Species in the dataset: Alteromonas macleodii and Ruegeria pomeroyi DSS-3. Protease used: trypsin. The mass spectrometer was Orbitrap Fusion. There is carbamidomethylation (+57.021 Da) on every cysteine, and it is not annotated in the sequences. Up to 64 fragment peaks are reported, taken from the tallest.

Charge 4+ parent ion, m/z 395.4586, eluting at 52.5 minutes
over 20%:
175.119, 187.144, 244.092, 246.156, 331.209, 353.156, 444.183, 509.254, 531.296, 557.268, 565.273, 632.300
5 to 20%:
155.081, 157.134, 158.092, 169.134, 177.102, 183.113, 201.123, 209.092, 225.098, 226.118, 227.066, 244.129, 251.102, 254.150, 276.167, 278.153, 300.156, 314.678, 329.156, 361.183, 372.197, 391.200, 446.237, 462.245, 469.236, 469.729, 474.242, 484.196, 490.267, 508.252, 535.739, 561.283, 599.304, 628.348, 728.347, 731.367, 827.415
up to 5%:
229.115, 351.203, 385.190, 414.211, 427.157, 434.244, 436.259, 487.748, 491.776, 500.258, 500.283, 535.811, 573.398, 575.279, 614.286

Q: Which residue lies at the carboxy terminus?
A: R, arginine.

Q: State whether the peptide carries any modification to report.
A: None to report.

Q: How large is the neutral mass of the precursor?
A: The neutral mass is 1577.805 Da, from (m/z − 1.00728) × 4.

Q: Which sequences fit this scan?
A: TIDKFDKVGEDGVR [firm, 99%]

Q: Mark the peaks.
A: 158.092 y1-NH3, 175.119 y1, 187.144 a2, 331.209 y3, 391.200 parent-NH3⁴⁺, 446.237 y4, 487.748 y9²⁺, 490.267 internal FDKV, 557.268 y5-H2O, 561.283 y10²⁺, 575.279 y5, 614.286 y6-H2O, 632.300 y6, 731.367 y7
Probable second peptide in the scan: RGDDLPPGVMK, 3+, precursor 395.54. Ions: 278.153 y2, 329.156 b3, 434.244 y4, 444.183 b4, 531.296 y5, 628.348 y6